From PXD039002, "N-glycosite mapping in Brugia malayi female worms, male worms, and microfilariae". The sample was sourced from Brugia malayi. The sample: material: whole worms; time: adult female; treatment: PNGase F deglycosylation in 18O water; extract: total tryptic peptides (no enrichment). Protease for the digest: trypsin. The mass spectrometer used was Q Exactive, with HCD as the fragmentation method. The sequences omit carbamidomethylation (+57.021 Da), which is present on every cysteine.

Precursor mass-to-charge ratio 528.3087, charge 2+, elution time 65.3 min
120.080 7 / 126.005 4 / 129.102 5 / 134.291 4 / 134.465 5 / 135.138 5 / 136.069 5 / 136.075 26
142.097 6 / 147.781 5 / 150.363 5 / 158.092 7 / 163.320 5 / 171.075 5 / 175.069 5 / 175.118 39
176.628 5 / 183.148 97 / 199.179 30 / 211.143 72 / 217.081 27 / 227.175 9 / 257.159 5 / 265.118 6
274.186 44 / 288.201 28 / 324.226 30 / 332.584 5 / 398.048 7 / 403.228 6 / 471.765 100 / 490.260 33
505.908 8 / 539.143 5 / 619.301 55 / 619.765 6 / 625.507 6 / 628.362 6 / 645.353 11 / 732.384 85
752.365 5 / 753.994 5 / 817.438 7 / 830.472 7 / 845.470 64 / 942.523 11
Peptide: LPLLESEVR [near certain]
Mods: none | Molecular formula: C47H82N12O15 | Mass error: +0.6 ppm | Backbone bonds with an ion: 8 of 8 | Observed mass: 1054.603 Da | Order not fixed by the main ion series: none
Fragment assignments: 158.092 (y1-NH3+) | 175.118 (y1+) | 183.148 (a2+) | 199.179 (internal-LL-CO) | 211.143 (b2+) | 217.081 (internal-ES) | 227.175 (internal-LL) | 257.159 (y2-NH3+) | 274.186 (y2+) | 324.226 (b3+) | 403.228 (y3+) | 471.765 (y8++) | 490.260 (y4+) | 619.301 (y5+) | 732.384 (y6+) | 845.470 (y7+) | 942.523 (y8+)